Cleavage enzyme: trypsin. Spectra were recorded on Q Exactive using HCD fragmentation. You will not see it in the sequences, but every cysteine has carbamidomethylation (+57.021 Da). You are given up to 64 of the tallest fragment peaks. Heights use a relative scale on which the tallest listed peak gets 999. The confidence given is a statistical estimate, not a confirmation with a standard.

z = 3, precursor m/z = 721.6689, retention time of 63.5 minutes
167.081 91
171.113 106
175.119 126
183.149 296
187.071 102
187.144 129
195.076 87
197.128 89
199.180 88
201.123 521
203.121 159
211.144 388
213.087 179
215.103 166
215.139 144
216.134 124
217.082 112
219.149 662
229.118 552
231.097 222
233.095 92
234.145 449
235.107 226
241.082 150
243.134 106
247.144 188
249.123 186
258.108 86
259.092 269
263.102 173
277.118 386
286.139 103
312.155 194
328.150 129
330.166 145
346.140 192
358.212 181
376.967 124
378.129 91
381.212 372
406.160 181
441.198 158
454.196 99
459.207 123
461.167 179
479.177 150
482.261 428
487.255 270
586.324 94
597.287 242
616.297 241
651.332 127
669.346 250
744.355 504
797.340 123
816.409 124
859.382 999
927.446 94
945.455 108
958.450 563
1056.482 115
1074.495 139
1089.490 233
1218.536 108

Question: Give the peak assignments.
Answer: internal PL-CO = 183.149; a_2 = 201.123; internal PL = 211.144; internal ET-H2O = 213.087; internal VD = 215.103; y_2-H2O = 216.134; internal DT = 217.082; b_2 = 229.118; internal ET = 231.097; y_2 = 234.145; internal FS = 235.107; internal EE-H2O = 241.082; internal TF = 249.123; internal EE = 259.092; internal DF = 263.102; internal FE = 277.118; b_3-H2O = 312.155; internal TEP = 328.150; b_3 = 330.166; internal MVD = 346.140; internal PLF = 358.212; internal DFD = 378.129; y_3 = 381.212; internal FEE = 406.160; b_4-H2O = 441.198; b_4 = 459.207; internal DFDT = 479.177; y_4 = 482.261; internal EPLF = 487.255; y_5 = 597.287; internal PLFEE = 616.297; b_6-H2O = 651.332; b_6 = 669.346; y_6 = 744.355; b_7 = 816.409; y_7 = 859.382; b_8-H2O = 927.446; b_8 = 945.455; y_8 = 958.450; b_9-H2O = 1056.482; b_9 = 1074.495; y_9 = 1089.490; y_10 = 1218.536

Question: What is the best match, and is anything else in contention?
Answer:
1. VETEPLFEEMVDFDTFSK, confident